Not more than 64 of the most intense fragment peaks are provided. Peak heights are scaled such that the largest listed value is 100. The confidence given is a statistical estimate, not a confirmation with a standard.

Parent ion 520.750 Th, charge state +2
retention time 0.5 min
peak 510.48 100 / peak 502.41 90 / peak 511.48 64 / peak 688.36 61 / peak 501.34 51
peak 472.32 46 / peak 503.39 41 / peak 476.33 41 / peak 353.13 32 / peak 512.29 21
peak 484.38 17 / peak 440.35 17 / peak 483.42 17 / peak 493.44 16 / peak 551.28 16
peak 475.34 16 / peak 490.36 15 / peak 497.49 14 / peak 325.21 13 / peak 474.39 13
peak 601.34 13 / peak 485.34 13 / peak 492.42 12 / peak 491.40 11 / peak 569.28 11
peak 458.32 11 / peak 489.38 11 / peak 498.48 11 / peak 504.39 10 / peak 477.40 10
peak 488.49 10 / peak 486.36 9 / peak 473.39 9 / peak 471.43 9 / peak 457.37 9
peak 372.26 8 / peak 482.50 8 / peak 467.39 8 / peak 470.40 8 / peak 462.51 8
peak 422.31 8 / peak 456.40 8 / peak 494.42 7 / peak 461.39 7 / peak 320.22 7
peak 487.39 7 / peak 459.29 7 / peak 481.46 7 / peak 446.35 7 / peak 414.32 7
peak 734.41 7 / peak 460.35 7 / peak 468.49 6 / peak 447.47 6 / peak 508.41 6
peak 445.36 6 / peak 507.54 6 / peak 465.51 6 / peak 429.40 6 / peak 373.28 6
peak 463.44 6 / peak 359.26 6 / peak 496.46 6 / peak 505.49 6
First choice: (-17.03)-QAAVSEPAER (confidence 95%)
PTMs: cyclisation to pyroglutamate on the N-terminus | Elemental formula: C43H69N13O17 | Matched intensity: 21% | Bonds covered: 3 of 9 | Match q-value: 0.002 | Order not shown by the fragments: Q1-V4, P7-R10
Explained peaks:
mz,ion
688.36,y6
472.32,y4
353.13,b4
440.35,b5
551.28,b6-H2O
325.21,a4
601.34,y5
569.28,b6
473.39,y4 isotope
422.31,b5-H2O

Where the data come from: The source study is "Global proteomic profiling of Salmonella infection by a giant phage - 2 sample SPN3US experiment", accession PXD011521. Cells pelleted and boiled in SDS buffer; SDS-PAGE with six gel slices per lane; TCEP reduction, iodoacetamide alkylation, trypsin digestion; label-free HPLC-ESI-MS/MS on an LTQ Orbitrap Velos Pro. Digest: trypsin. The instrument used was LTQ Orbitrap Velos. Fragment tolerance: 0.5 m/z.